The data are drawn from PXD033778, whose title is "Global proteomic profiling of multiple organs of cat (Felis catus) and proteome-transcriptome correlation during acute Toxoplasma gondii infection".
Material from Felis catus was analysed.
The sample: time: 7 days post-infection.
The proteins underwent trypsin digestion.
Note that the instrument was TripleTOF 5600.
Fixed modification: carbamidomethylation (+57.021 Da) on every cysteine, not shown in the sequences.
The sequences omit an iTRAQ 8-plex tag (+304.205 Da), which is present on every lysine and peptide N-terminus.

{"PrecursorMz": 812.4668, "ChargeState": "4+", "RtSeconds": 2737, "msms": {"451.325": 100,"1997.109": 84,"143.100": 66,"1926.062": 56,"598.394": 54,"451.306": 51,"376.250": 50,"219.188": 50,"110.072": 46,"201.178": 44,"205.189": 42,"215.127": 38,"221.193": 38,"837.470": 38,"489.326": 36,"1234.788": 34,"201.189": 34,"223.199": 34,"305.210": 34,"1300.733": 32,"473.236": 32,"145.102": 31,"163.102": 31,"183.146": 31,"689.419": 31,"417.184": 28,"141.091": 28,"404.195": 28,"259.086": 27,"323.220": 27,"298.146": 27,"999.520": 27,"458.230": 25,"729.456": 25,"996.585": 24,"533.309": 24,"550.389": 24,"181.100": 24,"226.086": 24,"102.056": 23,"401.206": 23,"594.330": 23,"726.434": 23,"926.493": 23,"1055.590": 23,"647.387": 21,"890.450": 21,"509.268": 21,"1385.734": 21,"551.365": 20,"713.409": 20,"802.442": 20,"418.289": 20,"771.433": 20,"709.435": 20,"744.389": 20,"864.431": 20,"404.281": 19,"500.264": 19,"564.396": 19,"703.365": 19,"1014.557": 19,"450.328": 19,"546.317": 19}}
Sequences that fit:
1. AIEALKEFNEDGALAVLQQFK, near certain, 99%
Modified residues: only the fixed ones; Formula: C127[13C]21H240N35[15N]3O42; Theoretical neutral mass: 3245.8428 Da; Error: -1.4 ppm; Backbone bonds with an ion: 10 of 20; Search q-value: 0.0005; From protein: Synaptotagmin binding cytoplasmic RNA interacting protein (SYNCRIP, A0ABI7Y5X3); Neutral mass: 3245.838 Da; Order taken from the database: E3-A4, L5-K6, E7-G12, A15-Q18
Fragment assignments:
102.056,E immonium
376.250,b1
404.195,int QQF
451.325,y1
489.326,b2
598.394,y2
689.419,b4
709.435,y3-NH3
726.434,y3
837.470,y4-NH3
926.493,b11-NH3++
1055.590,b14++
1234.788,b6
1926.062,b12
1997.109,b13